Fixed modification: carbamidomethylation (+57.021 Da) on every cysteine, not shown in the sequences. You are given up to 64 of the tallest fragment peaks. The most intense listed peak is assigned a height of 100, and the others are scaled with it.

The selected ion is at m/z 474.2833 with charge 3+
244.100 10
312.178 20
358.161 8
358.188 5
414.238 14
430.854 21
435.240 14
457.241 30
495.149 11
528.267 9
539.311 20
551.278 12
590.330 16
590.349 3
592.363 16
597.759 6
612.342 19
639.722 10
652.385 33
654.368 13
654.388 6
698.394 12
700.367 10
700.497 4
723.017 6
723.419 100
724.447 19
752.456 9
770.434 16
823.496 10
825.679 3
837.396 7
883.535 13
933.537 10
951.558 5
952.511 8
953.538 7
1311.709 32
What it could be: {"IKDIEVAINLHR": 0.99}
Formula: C63H109N19O18; Calculated mass: 1419.8198 Da; Mass error: +5.8 ppm; Matched intensity: 39%; Bonds covered: 6 of 11; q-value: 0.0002
Peak annotations:
312.178	y2+
358.161	internal-DIE
539.311	y4+
590.330	y10++
652.385	y5+
654.368	y11++
723.419	y6+
933.537	y8-H2O+

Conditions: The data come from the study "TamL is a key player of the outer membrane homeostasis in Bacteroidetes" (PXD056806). This one is from Flavobacterium johnsoniae. Sample details: medium: CYE medium. Digestion: trypsin. Acquisition was done on timsTOF Pro.